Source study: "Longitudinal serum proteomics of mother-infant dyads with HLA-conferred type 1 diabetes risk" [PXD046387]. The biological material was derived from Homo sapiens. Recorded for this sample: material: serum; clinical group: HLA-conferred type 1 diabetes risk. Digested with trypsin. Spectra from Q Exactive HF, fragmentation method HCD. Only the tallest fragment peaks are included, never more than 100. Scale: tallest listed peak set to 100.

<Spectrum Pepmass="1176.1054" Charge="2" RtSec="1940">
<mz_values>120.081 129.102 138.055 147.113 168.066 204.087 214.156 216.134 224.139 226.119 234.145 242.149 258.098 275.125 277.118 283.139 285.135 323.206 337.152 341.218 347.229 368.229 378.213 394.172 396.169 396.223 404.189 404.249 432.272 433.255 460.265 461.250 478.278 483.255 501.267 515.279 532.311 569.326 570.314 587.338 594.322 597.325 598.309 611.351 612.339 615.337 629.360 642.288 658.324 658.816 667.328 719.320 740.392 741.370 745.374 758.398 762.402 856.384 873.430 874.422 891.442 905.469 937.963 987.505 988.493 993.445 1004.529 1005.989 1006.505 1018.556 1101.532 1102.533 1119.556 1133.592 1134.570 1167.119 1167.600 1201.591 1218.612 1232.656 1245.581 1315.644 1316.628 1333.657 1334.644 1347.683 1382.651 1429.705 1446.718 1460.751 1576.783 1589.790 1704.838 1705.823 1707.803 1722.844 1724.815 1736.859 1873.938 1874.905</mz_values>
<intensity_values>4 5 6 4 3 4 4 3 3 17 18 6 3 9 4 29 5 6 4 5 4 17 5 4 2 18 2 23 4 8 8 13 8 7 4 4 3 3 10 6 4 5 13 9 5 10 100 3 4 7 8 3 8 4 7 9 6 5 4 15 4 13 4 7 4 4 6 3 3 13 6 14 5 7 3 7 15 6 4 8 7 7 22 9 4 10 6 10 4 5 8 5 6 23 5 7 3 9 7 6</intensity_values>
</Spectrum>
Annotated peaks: 147.113 y1 +K; 234.145 y2 +S; 347.229 y3 +I; 404.249 y4 +G; 532.311 y5 +Q; 629.360 y6 +P; 758.398 y7 +E; 905.469 y8 +F; 1018.556 y9 +I; 1133.592 y10 +D; 1232.656 y11 +V; 1347.683 y12 +D; 1460.751 y13 +I; 1589.790 y14 +E; 1736.859 y15 +F; 1873.938 y16 +H; 1005.989 y17^2 +H; 242.149 b2 +QL; 341.218 b3 +V; 478.278 b4 +H; 615.337 b5 +H; 762.402 b6 +F; 891.442 b7 +E; 1004.529 b8 +I; 1119.556 b9 +D; 1218.612 b10 +V; 1333.657 b11 +D; 667.328 b11^2; 1446.718 b12 +I; 1722.844 b14 +FE; 129.102 y1-18; 216.134 y2-18; 515.279 y5-17; 611.351 y6-18; 612.339 y6-17; 740.392 y7-18; 741.370 y7-17; 224.139 b2-18; 323.206 b3-18; 460.265 b4-18; 461.250 b4-17; 597.325 b5-18; 598.309 b5-17; 745.374 b6-17; 873.430 b7-18; 874.422 b7-17; 987.505 b8-17; 1101.532 b9-18; 1102.533 b9-17; 1201.591 b10-17; 1315.644 b11-18; 1316.628 b11-17; 658.324 b11-18^2; 658.816 b11-17^2; 1429.705 b12-17; 1576.783 b13-17; 1704.838 b14-18; 1705.823 b14-17; 214.156 a2; 587.338 a5; 1167.119 parent-18^2; 1167.600 parent-17^2; 226.119 internal PQ; 275.125 internal HH; 277.118 internal FE; 283.139 internal PQG; 285.135 internal HF; 396.223 internal PQGI; 483.255 internal PQGIS; 120.081 Imm-F
Peptide call: QLVHHFEIDVDIFEPQGISK (0.99)
Calculated mass: 2350.1957 Da
Precursor mass error: +0.2 ppm
Share of listed intensity explained: 82%
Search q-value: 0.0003
Protein match: Inter-alpha-trypsin inhibitor heavy chain H1 (ITIH1, P19827)
Location: 185-204
Taxon: Homo sapiens
Observed mass: 2350.196 Da